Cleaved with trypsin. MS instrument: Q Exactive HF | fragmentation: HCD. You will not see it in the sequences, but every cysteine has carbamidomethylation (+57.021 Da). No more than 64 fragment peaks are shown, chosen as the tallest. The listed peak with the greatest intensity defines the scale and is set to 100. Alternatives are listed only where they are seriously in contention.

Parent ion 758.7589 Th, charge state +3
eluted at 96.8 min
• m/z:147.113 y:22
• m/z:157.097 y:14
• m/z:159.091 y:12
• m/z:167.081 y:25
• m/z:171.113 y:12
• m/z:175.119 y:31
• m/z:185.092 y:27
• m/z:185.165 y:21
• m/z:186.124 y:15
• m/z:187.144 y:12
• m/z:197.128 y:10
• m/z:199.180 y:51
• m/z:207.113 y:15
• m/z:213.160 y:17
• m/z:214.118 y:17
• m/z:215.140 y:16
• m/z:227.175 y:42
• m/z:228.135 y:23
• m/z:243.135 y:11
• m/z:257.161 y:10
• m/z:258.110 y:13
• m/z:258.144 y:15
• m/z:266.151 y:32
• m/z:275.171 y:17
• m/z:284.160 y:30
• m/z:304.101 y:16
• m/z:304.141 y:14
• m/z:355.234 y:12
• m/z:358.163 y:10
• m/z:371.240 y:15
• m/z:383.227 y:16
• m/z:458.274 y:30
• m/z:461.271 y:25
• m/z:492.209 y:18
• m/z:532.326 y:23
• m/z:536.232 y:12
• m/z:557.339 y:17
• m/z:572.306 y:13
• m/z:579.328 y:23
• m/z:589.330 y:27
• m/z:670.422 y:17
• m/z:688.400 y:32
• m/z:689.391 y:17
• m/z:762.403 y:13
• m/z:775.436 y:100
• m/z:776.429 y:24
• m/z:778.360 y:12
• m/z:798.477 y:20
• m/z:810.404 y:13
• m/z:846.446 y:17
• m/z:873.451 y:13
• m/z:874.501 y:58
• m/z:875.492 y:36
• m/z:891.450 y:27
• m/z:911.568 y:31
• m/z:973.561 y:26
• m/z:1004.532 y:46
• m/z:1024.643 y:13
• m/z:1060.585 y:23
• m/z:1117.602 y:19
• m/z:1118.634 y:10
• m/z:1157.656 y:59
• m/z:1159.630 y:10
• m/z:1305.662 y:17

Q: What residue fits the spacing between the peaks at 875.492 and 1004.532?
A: A residue mass of 129.043, that of glutamate (E), matches the observed gap of 129.040.

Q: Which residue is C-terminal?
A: Lysine, written K.

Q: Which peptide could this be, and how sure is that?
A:
* LLLGYSDIEIPSVVSVQSVQK	0.99

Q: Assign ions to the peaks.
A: 147.11 -> y1 | 157.10 -> internal PS-28 | 167.08 -> internal PS-18 | 171.11 -> internal LG | 185.09 -> internal PS | 199.18 -> a2 | 215.14 -> internal IE-28 | 227.18 -> b2 | 228.14 -> internal VQ | 243.14 -> internal IE | 257.16 -> y2-18 | 258.14 -> y2-17 | 266.15 -> internal PSV-18 | 275.17 -> y2 | 284.16 -> internal PSV | 358.16 -> internal DIE | 383.23 -> internal PSVV | 461.27 -> y4 | 572.31 -> y5-17 | 579.33 -> y11^2+ | 589.33 -> y5 | 688.40 -> y6 | 762.40 -> b7 | 775.44 -> y7 | 874.50 -> y8 | 875.49 -> b8 | 973.56 -> y9 | 1004.53 -> b9 | 1060.59 -> y10 | 1117.60 -> b10 | 1157.66 -> y11

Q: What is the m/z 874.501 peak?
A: m/z 874.501, ion y8, the last 8 residues (VSVQSVQK), charge 1+.

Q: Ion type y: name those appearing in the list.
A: y1, y2, y4, y5, y6, y7, y8, y9, y10 and y11.